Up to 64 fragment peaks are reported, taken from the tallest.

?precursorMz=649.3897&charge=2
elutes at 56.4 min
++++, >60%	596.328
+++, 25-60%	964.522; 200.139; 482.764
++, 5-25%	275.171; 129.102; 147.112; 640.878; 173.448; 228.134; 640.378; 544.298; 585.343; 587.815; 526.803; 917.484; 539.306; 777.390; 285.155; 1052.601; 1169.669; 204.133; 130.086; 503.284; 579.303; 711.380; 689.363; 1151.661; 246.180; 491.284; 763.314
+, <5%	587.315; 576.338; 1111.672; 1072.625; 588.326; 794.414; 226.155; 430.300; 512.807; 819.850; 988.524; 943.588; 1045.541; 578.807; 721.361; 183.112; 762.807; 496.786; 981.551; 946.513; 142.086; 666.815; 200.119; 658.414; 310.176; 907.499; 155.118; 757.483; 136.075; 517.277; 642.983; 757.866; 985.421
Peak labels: y1-H2O (129.102) | y1-NH3 (130.086) | y1 (147.112) | b2 (226.155) | y2 (246.180) | y4 (430.300) | b8-NH3^2 (482.764) | b8^2 (491.284) | b9^2 (526.803) | b10^2 (576.338) | y10^2 (585.343) | parent-NH3^2 (640.878) | y6 (658.414) | y7 (757.483) | y8 (943.588) | b8-NH3 (964.522) | b8 (981.551) | b9 (1052.601) | y9 (1072.625) | b10 (1151.661) | y10 (1169.669)
Putative peptide: KPEK[Carboxymethyl]VVELAVK, probability 75%
Observed mass: 1296.765 Da

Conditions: Recorded for this sample: material: cell lysate; treatment: vehicle (DMSO); time: 4 h. Protease used: trypsin. Instrument of acquisition: Orbitrap Fusion.